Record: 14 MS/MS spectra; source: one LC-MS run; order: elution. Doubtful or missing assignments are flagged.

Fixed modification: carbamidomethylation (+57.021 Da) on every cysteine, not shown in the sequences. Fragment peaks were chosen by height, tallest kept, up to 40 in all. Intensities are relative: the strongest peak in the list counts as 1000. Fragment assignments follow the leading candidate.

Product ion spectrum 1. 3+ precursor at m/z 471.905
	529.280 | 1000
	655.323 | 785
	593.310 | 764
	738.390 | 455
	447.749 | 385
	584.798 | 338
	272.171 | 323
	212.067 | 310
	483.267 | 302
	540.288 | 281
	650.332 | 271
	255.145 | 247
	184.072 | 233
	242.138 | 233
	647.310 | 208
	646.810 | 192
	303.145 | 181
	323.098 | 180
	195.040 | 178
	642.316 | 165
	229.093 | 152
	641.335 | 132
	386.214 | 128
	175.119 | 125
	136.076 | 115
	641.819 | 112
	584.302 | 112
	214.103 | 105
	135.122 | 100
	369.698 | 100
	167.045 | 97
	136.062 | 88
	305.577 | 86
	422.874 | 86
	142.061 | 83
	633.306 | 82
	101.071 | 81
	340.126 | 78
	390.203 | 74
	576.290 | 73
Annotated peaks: 101.071 (immonium Q), 136.076 (immonium Y), 175.119 (y1), 212.067 (b2-NH3), 229.093 (b2), 242.138 (y4 2+), 255.145 (y2-NH3), 272.171 (y2), 340.126 (b3-NH3), 369.698 (y7 2+), 386.214 (y3), 447.749 (y8 2+), 483.267 (y4), 529.280 (y9 2+), 540.288 (y5), 584.302 (y10-H2O 2+), 584.798 (y10-NH3 2+), 593.310 (y10 2+), 641.335 (y6), 641.819 (y11-NH3 2+), 642.316 (y11-NH3 2+ 13C), 650.332 (y11 2+), 738.390 (y7)
Leading candidate: NNQYRPTGPNPR
Reliability: 0.99

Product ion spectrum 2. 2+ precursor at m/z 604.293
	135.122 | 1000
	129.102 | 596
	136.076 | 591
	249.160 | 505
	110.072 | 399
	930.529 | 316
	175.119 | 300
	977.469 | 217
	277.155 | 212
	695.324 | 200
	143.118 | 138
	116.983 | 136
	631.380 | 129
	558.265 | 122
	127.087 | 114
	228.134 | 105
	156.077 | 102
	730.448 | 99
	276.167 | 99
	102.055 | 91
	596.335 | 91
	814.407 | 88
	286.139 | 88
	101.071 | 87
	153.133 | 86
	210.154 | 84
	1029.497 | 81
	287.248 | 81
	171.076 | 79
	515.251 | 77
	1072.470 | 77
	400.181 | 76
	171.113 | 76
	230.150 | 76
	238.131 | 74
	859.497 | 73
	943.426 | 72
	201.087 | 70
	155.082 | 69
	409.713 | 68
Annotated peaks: 110.072 (immonium H), 135.122 (y1-H2O), 153.133 (y1), 286.139 (b3), 400.181 (b4), 558.265 (y5), 695.324 (y6)
Leading candidate: GDLNIHSASCK(+6.02)
Reliability: 0.80

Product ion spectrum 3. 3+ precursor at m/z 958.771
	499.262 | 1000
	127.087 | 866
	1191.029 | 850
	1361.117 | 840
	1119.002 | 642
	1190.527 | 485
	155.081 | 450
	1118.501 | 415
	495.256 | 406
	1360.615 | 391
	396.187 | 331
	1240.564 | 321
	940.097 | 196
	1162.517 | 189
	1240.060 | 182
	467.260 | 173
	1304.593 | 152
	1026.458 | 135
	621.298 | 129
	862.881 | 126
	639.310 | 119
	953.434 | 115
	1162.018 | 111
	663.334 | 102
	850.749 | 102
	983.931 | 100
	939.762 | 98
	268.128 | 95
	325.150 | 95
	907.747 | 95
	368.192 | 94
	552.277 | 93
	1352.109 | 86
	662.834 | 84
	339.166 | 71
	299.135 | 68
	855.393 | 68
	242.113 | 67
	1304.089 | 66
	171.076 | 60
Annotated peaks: 127.087 (a2), 155.081 (b2), 171.076 (internal P(+15.99)G), 242.113 (internal P(+15.99)GA), 268.128 (b3), 299.135 (y6-NH3 2+), 325.150 (b4), 339.166 (internal PP(+15.99)GA), 368.192 (a5), 396.187 (b5), 467.260 (a6), 495.256 (b6), 499.262 (y5), 552.277 (b7), 621.298 (b8-H2O), 639.310 (b8), 855.393 (y9), 862.881 (y18 2+), 939.762 (y31 3+), 940.097 (y31 3+ 13C), 953.434 (b22 2+), 983.931 (y21 2+), 1026.458 (y11), 1118.501 (y24 2+), 1119.002 (y24 2+ 13C), 1162.018 (y25 2+), 1162.517 (y25 2+ 13C), 1190.527 (y26 2+), 1191.029 (y26 2+ 13C), 1240.060 (y27 2+), 1240.564 (y27 2+ 13C), 1304.089 (y29 2+), 1304.593 (y29 2+ 13C), 1352.109 (y30-NH3 2+), 1360.615 (y30 2+), 1361.117 (y30 2+ 13C)
Leading candidate: GPP(+15.99)GAVGSP(+15.99)GVNGAP(+15.99)GEAGRDGNPGSDGPP(+15.99)GR
Reliability: 0.35

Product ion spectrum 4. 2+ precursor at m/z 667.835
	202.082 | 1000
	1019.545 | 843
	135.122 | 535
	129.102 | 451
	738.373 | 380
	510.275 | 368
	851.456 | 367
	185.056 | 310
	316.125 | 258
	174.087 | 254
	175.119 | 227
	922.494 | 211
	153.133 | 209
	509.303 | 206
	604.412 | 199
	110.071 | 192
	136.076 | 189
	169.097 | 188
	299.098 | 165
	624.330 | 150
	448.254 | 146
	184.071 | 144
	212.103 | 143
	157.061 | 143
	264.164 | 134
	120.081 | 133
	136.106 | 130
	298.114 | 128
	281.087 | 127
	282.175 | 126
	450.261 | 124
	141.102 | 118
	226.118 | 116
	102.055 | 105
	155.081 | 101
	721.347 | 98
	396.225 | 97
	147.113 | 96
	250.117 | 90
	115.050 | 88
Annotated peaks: 102.055 (immonium E), 135.122 (y1-H2O), 136.106 (y1-NH3), 141.102 (internal PA-CO), 153.133 (y1), 169.097 (internal PA), 174.087 (a2), 184.071 (b2-H2O), 185.056 (b2-NH3), 202.082 (b2), 212.103 (internal NP), 264.164 (y2-H2O), 282.175 (y2), 298.114 (b3-H2O), 299.098 (b3-NH3), 316.125 (b3), 396.225 (internal NPAL), 509.303 (y4), 510.275 (y9 2+), 624.330 (y5), 721.347 (y6-NH3), 738.373 (y6), 851.456 (y7), 922.494 (y8), 1019.545 (y9)
Leading candidate: NSNPALNDNLEK(+6.02)
Reliability: 0.99

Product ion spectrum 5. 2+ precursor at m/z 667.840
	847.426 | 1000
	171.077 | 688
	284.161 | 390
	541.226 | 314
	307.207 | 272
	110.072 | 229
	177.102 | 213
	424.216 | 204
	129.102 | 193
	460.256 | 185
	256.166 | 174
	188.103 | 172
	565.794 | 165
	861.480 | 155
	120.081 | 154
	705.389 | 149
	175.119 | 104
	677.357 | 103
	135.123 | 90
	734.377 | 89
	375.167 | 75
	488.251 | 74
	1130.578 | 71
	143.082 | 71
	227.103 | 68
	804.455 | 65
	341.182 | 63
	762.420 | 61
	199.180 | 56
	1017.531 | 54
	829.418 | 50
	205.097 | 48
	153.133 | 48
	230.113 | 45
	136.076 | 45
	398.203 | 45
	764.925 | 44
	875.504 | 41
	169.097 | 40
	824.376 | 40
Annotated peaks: 175.119 (y1), 488.251 (y10-NH3 2+), 705.389 (y7), 804.455 (y8), 861.480 (y9)
Leading candidate: LGDGMGVSTVTAAR
Reliability: 0.90

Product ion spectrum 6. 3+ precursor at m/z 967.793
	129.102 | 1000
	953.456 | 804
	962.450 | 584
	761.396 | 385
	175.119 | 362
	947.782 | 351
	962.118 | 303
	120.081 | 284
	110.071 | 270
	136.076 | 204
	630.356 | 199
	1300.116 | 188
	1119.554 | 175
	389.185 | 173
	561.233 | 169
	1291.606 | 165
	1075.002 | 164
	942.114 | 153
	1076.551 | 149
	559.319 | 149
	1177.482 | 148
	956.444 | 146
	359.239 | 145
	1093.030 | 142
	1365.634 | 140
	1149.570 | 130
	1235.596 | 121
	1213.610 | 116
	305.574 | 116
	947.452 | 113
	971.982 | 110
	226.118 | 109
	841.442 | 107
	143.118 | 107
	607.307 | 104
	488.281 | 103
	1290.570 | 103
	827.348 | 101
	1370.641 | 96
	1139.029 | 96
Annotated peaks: 110.071 (immonium H), 175.119 (y1), 359.239 (y3), 389.185 (b3), 488.281 (y4), 559.319 (y5), 561.233 (b5), 630.356 (y6), 761.396 (y7), 962.118 (parent-NH3 3+), 962.450 (parent-NH3 3+ 13C), 1119.554 (y10), 1177.482 (b10), 1290.570 (b11)
Leading candidate: KMEGDLNEMEIQLNHSNR(+0.98)MAAEALR
Reliability: 0.99

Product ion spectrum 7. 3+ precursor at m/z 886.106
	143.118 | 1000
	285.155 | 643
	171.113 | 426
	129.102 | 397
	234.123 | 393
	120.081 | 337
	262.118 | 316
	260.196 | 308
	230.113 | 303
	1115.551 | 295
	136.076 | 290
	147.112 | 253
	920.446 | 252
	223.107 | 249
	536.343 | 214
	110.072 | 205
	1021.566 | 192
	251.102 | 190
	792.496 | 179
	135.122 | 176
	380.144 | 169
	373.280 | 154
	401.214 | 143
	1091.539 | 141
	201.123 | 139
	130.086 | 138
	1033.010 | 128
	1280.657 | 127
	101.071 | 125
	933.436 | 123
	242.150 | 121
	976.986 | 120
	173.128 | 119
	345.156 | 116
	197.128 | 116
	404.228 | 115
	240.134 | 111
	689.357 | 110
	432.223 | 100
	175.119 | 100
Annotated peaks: 101.071 (immonium Q), 120.081 (immonium F), 129.102 (y1-H2O), 130.086 (y1-NH3), 136.076 (immonium Y), 143.118 (a2), 147.112 (y1), 171.113 (b2), 173.128 (internal LS-CO), 201.123 (internal LS), 230.113 (internal TQ), 234.123 (internal NF-CO), 242.150 (internal QL), 260.196 (y2), 262.118 (internal NF), 285.155 (b3), 373.280 (y3), 404.228 (a4), 432.223 (b4), 536.343 (y4), 792.496 (y7), 933.436 (y16-NH3 2+), 1021.566 (y9)
Leading candidate: GINFTQLSIDNCDR(+0.98)NDAGKYILK
Reliability: 0.80

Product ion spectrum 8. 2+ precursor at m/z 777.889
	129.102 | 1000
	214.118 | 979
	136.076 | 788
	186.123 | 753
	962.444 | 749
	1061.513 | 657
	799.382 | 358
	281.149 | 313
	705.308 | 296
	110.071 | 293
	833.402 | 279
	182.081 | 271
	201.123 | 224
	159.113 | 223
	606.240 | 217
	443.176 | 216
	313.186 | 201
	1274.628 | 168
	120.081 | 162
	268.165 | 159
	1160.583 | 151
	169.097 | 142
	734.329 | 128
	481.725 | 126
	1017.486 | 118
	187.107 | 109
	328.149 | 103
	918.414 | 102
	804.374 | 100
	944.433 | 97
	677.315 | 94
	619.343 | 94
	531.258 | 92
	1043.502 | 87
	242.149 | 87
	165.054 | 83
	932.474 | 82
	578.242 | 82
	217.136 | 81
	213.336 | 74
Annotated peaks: 136.076 (immonium Y), 182.081 (y1), 201.123 (a2), 281.149 (y2), 313.186 (internal VVN), 328.149 (internal PET), 443.176 (internal PETD), 481.725 (b8 2+), 531.258 (b9 2+), 606.240 (internal PETDY), 705.308 (internal PETDYV), 799.382 (b7), 944.433 (b8-H2O), 962.444 (b8), 1043.502 (b9-H2O), 1061.513 (b9), 1160.583 (b10), 1274.628 (b11)
Leading candidate: DLKPETDYVVNVY
Reliability: 0.99

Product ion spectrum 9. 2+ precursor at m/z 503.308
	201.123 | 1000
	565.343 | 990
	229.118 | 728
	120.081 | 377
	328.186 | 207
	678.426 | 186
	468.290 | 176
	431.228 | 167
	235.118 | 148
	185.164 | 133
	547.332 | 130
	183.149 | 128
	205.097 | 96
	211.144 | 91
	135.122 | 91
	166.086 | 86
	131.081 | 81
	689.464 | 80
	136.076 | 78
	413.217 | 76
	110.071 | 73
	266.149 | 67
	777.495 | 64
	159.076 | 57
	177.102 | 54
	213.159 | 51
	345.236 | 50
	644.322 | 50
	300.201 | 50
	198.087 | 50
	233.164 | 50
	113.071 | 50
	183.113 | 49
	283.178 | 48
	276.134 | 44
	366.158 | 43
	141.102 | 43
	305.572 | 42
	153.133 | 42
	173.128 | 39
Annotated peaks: 120.081 (immonium F), 135.122 (y1-H2O), 153.133 (y1), 183.149 (internal IP-CO), 185.164 (internal LV-CO), 201.123 (a2), 211.144 (internal IP), 213.159 (internal LV), 229.118 (b2), 266.149 (internal PPA), 283.178 (y5 2+), 300.201 (y2), 328.186 (b3), 413.217 (internal PPAF), 468.290 (y4), 565.343 (y5), 678.426 (y6), 777.495 (y7)
Leading candidate: DLVIPPAFK(+6.02)
Reliability: 0.99

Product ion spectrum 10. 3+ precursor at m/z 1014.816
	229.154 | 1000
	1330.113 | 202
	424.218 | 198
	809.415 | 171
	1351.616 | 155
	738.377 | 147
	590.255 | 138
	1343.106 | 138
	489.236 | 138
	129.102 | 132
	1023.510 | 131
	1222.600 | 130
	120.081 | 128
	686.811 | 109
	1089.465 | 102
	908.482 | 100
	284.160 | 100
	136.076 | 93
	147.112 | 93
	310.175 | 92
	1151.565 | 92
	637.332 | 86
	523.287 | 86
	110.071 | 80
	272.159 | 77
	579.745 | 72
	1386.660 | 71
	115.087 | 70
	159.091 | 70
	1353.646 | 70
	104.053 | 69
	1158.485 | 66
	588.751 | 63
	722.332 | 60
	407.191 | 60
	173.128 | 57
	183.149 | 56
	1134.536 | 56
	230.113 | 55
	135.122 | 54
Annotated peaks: 104.053 (immonium M), 110.071 (immonium H), 129.102 (y1-H2O), 136.076 (immonium Y), 147.112 (y1), 272.159 (internal VAT), 310.175 (y2), 407.191 (y3-NH3), 424.218 (y3), 523.287 (y4), 579.745 (b11-H2O 2+), 588.751 (b11 2+), 590.255 (b5), 637.332 (y5), 686.811 (b13-H2O 2+), 722.332 (b14-H2O 2+), 738.377 (y6), 809.415 (y7), 908.482 (y8), 1023.510 (y9), 1089.465 (b10), 1134.536 (y10-NH3), 1151.565 (y10), 1158.485 (b11-H2O), 1222.600 (y11), 1353.646 (y12)
Leading candidate: TSYHTPGDMVSITAARMAQDVATNVNYK as its M+1 isotope
Reliability: 0.98

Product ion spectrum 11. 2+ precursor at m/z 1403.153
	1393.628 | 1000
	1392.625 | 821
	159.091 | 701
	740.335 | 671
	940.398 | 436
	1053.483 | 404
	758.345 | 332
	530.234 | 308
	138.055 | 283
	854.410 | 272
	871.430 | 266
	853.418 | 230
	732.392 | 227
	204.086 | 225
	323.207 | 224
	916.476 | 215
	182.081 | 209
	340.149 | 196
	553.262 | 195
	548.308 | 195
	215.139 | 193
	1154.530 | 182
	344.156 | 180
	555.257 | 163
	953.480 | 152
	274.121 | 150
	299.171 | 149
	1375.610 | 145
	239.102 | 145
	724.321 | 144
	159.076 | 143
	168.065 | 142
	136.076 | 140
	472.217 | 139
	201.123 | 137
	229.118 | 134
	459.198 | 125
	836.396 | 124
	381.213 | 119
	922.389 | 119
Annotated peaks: 136.076 (immonium Y), 159.076 (internal GT), 159.091 (immonium W), 182.081 (y1), 201.123 (a2), 215.139 (internal IT), 229.118 (b2), 239.102 (y2), 299.171 (internal NAL), 323.207 (internal PPK), 340.149 (y3), 344.156 (internal GTNA), 459.198 (internal WGTN), 472.217 (b4), 553.262 (internal PPKDD), 555.257 (b5-H2O), 740.335 (b7-H2O), 758.345 (b7), 853.418 (b8-H2O), 854.410 (b8-NH3), 871.430 (b8), 953.480 (b9-NH3), 1375.610 (y13-NH3), 1392.625 (y13), 1393.628 (y13 13C)
Leading candidate: EVWGTNALVEWQPPKDDGNSEITGY
Reliability: 0.90

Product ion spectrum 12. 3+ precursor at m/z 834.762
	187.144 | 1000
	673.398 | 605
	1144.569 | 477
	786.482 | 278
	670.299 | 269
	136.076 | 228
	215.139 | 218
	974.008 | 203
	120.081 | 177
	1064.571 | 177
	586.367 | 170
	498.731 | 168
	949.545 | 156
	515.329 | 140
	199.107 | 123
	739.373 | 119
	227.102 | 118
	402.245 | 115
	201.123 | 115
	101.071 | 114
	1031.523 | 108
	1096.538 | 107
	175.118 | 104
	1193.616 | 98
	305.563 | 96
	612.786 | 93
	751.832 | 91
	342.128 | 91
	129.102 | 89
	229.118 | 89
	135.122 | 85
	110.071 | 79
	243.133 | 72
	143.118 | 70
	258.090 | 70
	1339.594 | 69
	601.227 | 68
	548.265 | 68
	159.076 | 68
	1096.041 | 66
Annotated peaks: 101.071 (immonium Q), 136.076 (immonium Y), 159.076 (internal SA), 175.118 (y1), 187.144 (a2), 199.107 (internal PE-CO), 201.123 (internal LS), 215.139 (b2), 227.102 (internal PE), 229.118 (internal VE), 258.090 (internal PC), 342.128 (internal PED), 402.245 (y3), 515.329 (y4), 586.367 (y5), 601.227 (internal PCVED), 673.398 (y6), 739.373 (internal PEDQRL), 786.482 (y7), 949.545 (y8), 974.008 (y16 2+), 1031.523 (y17 2+), 1064.571 (y9), 1096.041 (y18 2+), 1096.538 (y18 2+ 13C), 1144.569 (y19 2+), 1193.616 (y10)
Leading candidate: TLPEDQRLPCVEDYLSAILNR
Reliability: 0.99

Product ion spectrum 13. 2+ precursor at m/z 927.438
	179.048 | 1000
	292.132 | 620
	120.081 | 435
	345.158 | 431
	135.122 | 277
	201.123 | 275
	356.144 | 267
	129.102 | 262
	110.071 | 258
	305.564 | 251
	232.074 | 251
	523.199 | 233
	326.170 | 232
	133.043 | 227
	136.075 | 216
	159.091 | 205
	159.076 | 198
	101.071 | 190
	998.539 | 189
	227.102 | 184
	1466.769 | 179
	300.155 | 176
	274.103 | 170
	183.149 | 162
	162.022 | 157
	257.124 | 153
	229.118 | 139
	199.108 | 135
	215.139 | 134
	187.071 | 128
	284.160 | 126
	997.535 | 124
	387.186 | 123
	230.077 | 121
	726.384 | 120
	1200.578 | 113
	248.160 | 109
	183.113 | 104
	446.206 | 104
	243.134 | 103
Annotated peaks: 101.071 (a2), 133.043 (immonium C(cam)), 136.075 (immonium Y), 179.048 (y1), 257.124 (b3), 292.132 (y2), 345.158 (y3-H2O), 446.206 (internal ATIC), 523.199 (y4), 1200.578 (b12-H2O)
Leading candidate: AGQYDGLVELATICALC
Reliability: 0.80

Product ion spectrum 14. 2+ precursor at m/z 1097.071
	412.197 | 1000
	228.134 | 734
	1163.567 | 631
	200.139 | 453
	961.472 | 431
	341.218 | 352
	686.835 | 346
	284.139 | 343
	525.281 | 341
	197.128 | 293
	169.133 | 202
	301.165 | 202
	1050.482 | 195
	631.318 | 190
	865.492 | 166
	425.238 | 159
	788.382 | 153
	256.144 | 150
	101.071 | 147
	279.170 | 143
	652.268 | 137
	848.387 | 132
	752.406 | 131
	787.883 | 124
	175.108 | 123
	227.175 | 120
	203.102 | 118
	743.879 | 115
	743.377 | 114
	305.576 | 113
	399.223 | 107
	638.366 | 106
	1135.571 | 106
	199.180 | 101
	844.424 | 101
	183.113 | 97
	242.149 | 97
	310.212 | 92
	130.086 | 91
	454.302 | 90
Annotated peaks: 101.071 (immonium Q), 175.108 (a2), 203.102 (b2), 279.170 (y2), 399.223 (b4), 787.883 (b14 2+), 788.382 (b14 2+ 13C), 844.424 (b15 2+), 1050.482 (b10), 1135.571 (a11), 1163.567 (b11)
Leading candidate: TTPVIDGHNDLPWQLLNLF
Reliability: 0.90

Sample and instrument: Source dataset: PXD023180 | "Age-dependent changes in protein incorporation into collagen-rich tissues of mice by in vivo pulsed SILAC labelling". Sampled organism(s): Mus musculus. Sample conditions: treatment: pulsed SILAC heavy lysine diet. The digest was prepared with trypsin. For these spectra the fragmentation method was HCD.